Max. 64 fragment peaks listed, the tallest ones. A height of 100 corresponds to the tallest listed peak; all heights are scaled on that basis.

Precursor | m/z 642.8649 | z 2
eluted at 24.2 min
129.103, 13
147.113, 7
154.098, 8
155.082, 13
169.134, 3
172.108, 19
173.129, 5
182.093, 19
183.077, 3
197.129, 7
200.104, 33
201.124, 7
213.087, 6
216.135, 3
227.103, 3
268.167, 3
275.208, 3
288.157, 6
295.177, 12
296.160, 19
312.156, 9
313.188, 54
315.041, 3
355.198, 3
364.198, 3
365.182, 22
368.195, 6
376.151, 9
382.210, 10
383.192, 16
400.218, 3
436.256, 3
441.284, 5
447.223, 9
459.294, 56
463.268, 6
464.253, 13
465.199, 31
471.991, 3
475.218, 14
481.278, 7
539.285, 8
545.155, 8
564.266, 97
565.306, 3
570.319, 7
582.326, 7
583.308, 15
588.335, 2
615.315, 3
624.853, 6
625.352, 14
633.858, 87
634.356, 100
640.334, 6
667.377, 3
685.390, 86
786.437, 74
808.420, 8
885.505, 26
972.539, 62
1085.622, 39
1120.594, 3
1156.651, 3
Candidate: QALSVTPEPSKK
How sure: 99%
Other possibilities: nothing close
Chemical formula: C56H97N15O19
Calculated monoisotopic mass: 1283.7085 Da
Backbone bonds with an ion: 10 of 11
Protein match: Cobalamin binding intrinsic factor (CBLIF, P27352)
Order not fixed by the main ion series: P9-S10
Fragment assignments:
mz,ion
129.103,y1-H2O
147.113,y1
172.108,a2
173.129,int. LS-CO
182.093,b2-H2O
183.077,b2-NH3
200.104,b2
201.124,int. LS
216.135,int. SK
227.103,int. PE
275.208,y2
288.157,int. SVT
295.177,b3-H2O
296.160,b3-NH3
313.188,b3
382.210,b4-H2O
383.192,b4-NH3
400.218,b4
441.284,y4-H2O
459.294,y4
481.278,b5-H2O
539.285,int. PEPSK
582.326,b6-H2O
583.308,b6-NH3
588.335,y5
633.858,precursor-H2O++
634.356,precursor-H2O++ iso1
667.377,y6-H2O
685.390,y6
786.437,y7
808.420,b8-H2O
885.505,y8
972.539,y9
1085.622,y10
1120.594,b11-H2O
1156.651,y11

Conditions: The sample was taken from Homo sapiens. Spectra were acquired by HCD fragmentation.